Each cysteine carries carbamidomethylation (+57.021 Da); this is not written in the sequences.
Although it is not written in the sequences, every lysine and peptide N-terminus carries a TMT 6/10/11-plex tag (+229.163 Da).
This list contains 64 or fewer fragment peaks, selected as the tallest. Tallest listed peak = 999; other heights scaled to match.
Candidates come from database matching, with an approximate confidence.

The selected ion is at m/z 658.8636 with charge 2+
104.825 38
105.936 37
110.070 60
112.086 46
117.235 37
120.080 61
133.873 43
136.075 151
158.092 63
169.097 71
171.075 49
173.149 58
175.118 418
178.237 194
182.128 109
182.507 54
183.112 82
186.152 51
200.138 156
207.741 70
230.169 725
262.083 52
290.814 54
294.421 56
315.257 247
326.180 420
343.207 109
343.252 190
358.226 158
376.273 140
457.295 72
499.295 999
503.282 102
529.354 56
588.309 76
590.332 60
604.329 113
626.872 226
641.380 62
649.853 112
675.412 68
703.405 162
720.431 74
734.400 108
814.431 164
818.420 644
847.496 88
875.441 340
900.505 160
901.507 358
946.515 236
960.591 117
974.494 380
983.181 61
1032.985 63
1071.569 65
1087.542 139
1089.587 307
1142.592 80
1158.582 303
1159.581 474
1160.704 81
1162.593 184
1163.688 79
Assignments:
| m/z | ion |
|---|---|
| 175.118 | y1 |
| 343.207 | y3 |
| 499.295 | y5 |
| 814.431 | y8 |
| 343.252 | b1 |
| 503.282 | b2 |
| 604.329 | b3 |
| 703.405 | b4 |
| 818.420 | b5 |
| 875.441 | b6 |
| 1071.569 | b8 |
| 1142.592 | b9 |
| 158.092 | y1-17 |
| 326.180 | y3-17 |
| 315.257 | a1 |
| 649.853 | p-18^2+ |
| 112.086 | immonium R-17 |
| 230.169 | tag ion |
Candidate peptides:
1. ICTVDGVPAR, 99%
Chemical formula: C53[13C]4H98N15[15N]O17S | Monoisotopic mass: 1315.7121 Da | Mass error: +0.4 ppm | Matched intensity: 47% | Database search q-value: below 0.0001 | Organism: Felis catus | Measured neutral mass: 1315.713 Da

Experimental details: Sample organism: Felis catus. Protease used: trypsin. Note that the instrument was Orbitrap Fusion Lumos.